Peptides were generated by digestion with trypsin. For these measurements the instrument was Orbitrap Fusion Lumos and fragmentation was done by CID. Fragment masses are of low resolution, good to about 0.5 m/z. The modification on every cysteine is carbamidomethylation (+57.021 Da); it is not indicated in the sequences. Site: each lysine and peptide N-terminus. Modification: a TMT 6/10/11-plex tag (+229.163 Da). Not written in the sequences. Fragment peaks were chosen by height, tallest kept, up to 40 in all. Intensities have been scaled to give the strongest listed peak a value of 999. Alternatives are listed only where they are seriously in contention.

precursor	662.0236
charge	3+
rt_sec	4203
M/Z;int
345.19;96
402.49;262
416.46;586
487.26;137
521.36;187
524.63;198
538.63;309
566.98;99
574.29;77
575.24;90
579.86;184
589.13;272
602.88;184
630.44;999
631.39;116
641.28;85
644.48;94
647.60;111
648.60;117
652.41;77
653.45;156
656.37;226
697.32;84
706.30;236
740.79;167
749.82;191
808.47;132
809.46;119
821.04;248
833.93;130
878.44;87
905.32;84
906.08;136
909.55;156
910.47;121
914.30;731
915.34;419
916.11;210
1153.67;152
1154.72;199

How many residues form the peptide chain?
Number of residues: 14.

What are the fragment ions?
487.26  y5
574.29  y6 +S
808.47  y8 +FS
909.55  y9 +T
1153.67  y11 +PF
345.19  b1 +D
416.46  b3(2+) +KE
538.63  b5(2+) +PF
589.13  b6(2+) +T
706.30  b8(2+) +FS
749.82  b9(2+) +S
833.93  b11(2+) +PA
653.45  b7-H2O(2+)
656.37  p-H2O(3+)

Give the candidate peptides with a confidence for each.
- DKEPFTFSSPASGR	0.99

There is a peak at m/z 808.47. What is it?
The ion at m/z 808.47 is y8, corresponding to the last 8 residues (FSSPASGR), charge 1+.